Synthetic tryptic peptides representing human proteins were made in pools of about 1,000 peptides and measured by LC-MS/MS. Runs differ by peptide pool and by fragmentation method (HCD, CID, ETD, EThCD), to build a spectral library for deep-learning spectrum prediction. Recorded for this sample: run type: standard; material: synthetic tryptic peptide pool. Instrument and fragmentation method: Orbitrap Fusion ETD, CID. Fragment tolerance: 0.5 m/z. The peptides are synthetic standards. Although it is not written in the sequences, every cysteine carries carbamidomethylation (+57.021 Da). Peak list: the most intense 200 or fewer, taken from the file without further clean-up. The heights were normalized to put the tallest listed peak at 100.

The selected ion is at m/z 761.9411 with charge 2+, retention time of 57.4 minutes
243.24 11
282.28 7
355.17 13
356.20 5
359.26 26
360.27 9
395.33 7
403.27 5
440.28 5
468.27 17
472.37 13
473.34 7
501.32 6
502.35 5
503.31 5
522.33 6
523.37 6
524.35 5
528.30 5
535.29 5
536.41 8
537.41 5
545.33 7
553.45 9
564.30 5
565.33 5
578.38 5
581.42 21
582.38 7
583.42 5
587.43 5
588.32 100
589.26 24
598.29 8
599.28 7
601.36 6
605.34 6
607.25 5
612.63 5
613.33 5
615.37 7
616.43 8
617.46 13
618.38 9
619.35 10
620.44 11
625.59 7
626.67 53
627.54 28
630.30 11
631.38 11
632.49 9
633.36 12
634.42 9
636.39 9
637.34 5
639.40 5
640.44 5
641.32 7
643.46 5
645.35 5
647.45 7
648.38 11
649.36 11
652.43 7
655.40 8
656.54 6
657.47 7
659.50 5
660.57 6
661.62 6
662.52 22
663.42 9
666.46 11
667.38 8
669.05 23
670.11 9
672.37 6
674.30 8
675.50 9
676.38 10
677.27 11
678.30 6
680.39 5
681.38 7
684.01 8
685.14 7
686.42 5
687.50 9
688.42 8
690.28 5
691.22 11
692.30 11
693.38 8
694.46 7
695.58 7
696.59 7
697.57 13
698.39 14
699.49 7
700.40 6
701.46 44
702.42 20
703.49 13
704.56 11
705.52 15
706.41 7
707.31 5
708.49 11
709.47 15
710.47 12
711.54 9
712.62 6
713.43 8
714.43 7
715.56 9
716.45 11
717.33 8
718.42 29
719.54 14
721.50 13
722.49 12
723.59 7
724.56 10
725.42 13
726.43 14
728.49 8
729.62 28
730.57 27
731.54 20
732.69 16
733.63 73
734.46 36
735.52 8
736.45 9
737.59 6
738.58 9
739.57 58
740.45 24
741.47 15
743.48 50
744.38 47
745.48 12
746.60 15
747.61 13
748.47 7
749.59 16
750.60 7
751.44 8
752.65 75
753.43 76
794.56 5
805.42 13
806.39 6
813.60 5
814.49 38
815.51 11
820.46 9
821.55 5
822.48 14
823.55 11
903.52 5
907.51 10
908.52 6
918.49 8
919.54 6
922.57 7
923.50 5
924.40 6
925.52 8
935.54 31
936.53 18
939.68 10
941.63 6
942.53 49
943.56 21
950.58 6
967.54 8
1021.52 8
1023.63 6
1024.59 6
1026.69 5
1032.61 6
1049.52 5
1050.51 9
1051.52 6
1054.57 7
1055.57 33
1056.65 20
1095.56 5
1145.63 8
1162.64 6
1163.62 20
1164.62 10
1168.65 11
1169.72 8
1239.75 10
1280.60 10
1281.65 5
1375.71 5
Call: WPALLQLIPASGTR 99%
Monoisotopic mass: 1521.8667 Da | Mass error: +0.6 ppm | Share of listed intensity explained: 28% | Bond coverage: 9 of 13 | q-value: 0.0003 | Residues whose order the peaks leave open: A10-R14
Annotation: 355.17 = b3, 440.28 = a4, 468.27 = b4, 553.45 = a5, 581.42 = b5, 582.38 = b5 isotope, 588.32 = y6, 589.26 = y6 isotope, 620.44 = y12++, 669.05 = y13++, 681.38 = a6, 692.30 = b6-NH3, 701.46 = y7, 702.42 = y7 isotope, 709.47 = b6, 753.43 = parent-H2O++, 805.42 = b7-NH3, 806.39 = b7-NH3 isotope, 814.49 = y8, 815.51 = y8 isotope, 822.48 = b7, 925.52 = y9-NH3, 935.54 = b8, 936.53 = b8 isotope, 942.53 = y9, 943.56 = y9 isotope, 1032.61 = b9, 1055.57 = y10, 1056.65 = y10 isotope, 1168.65 = y11, 1169.72 = y11 isotope, 1239.75 = y12